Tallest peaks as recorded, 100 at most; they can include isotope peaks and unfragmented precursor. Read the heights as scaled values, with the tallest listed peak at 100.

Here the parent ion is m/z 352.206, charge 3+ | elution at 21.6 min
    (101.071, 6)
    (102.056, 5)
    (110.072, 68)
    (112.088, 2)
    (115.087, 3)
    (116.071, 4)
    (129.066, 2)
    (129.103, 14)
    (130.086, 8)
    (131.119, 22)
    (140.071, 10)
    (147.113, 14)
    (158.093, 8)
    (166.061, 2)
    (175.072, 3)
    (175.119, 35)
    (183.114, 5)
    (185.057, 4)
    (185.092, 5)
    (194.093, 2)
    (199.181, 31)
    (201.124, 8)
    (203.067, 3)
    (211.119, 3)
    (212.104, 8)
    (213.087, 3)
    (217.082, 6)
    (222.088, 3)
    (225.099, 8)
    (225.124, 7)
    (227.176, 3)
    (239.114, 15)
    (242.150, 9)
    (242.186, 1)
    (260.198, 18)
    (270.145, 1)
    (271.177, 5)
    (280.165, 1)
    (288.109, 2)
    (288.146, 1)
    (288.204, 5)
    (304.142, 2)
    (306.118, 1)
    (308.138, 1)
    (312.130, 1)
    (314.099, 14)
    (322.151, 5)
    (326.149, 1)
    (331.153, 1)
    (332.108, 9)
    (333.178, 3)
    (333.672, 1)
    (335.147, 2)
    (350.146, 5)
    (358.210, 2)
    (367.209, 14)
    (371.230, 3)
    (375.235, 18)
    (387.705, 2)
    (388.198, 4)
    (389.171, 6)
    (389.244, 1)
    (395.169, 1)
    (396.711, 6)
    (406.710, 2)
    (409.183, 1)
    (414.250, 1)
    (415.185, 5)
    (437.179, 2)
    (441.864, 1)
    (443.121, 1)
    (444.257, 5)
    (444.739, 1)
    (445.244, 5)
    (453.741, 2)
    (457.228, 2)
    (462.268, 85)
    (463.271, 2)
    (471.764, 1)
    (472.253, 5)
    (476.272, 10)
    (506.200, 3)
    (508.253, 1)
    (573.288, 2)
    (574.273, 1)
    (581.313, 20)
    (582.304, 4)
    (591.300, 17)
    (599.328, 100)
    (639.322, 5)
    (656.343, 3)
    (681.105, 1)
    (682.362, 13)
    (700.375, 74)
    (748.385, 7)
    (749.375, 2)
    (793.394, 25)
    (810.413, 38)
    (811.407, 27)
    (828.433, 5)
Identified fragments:
| m/z | ion |
|---|---|
| 101.07 | immonium Q |
| 110.07 | immonium H |
| 112.09 | immonium R-NH3 |
| 158.09 | y1-NH3 |
| 175.07 | internal-SS |
| 175.12 | y1 |
| 183.11 | internal-SI-H2O |
| 199.18 | a2 |
| 201.12 | internal-SI |
| 211.12 | internal-TH-CO |
| 225.10 | internal-HS |
| 227.18 | b2 |
| 239.11 | internal-TH |
| 242.15 | internal-LQ |
| 271.18 | y2-NH3 |
| 288.20 | y2 |
| 308.14 | internal-THS-H2O |
| 312.13 | internal-HSS |
| 326.15 | internal-THS |
| 358.21 | y3-NH3 |
| 375.24 | y3 |
| 444.26 | y4-H2O |
| 445.24 | y4-NH3 |
| 462.27 | y4 |
| 463.27 | y4 M+1 |
| 581.31 | y5-H2O |
| 582.30 | y5-NH3 |
| 599.33 | y5 |
| 682.36 | y6-H2O |
| 700.38 | y6 |
| 828.43 | y7 |
Putative peptide: LLQTHSSIR (very high)
Formula: C45H79N15O14
Theoretical neutral mass: 1053.5931 Da
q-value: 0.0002
Precursor neutral mass: 1053.596 Da
Order not fixed by the main ion series: none

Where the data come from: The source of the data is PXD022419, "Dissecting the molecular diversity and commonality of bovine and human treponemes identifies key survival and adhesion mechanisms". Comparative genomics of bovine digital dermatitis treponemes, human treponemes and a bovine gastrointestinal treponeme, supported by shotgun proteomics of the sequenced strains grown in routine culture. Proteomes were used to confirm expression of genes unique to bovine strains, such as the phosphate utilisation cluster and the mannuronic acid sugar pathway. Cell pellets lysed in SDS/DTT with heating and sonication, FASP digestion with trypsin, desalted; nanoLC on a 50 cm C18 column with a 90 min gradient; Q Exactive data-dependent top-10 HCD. Digested with trypsin. Acquired on Q Exactive.